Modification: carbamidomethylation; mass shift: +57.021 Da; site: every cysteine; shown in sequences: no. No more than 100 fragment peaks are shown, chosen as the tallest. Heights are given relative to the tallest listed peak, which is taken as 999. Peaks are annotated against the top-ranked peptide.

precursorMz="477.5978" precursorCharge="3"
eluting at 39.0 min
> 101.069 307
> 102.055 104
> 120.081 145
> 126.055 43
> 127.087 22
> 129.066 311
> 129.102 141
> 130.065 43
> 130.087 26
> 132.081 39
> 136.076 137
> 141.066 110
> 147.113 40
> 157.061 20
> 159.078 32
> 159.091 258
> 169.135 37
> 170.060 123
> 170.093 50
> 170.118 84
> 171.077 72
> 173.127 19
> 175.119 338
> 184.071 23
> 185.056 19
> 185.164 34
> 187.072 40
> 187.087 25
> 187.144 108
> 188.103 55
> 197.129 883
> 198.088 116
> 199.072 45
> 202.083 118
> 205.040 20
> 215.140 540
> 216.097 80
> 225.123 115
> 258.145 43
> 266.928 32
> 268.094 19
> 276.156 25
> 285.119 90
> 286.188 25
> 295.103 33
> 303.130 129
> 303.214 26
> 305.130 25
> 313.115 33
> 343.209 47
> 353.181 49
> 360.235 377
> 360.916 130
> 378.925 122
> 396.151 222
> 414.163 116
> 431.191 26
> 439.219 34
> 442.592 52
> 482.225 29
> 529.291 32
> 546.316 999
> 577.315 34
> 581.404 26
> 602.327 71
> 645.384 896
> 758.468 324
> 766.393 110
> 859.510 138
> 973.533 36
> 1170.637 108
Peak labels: 175.119 y1 | 303.214 y2 | 360.235 y3 | 546.316 y4 | 645.384 y5 | 758.468 y6 | 859.510 y7 | 286.188 y2-NH3 | 343.209 y3-NH3 | 529.291 y4-NH3 | 1170.637 y10-H2O | 225.123 b2-H2O | 353.181 b3-H2O | 102.055 a1 | 215.140 a2 | 184.071 int. SN-H2O | 188.103 int. QS-CO | 198.088 int. QS-H2O | 202.083 int. SN | 216.097 int. QS | 285.119 int. SNT-H2O | 303.130 int. SNT | 431.191 int. QSNT | 159.091 imm(W)
Best match: EIQSNTLVWGKR (secure)
Mass error: +2.7 ppm; Intensity explained: 55%; Cleavages seen: 7 of 11; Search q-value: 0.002; From protein: ABC transporter substrate-binding protein PnrA-like domain-containing protein (HMPREF9195_01189, A0AA87NRV4); Position in protein: 284-295; Stretches of unproven order: E1-N5

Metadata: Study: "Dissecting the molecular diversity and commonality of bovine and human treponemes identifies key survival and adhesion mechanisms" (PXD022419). The sample: material: cell pellet. The protein sample was treated with trypsin for digestion. Spectrometer: Q Exactive.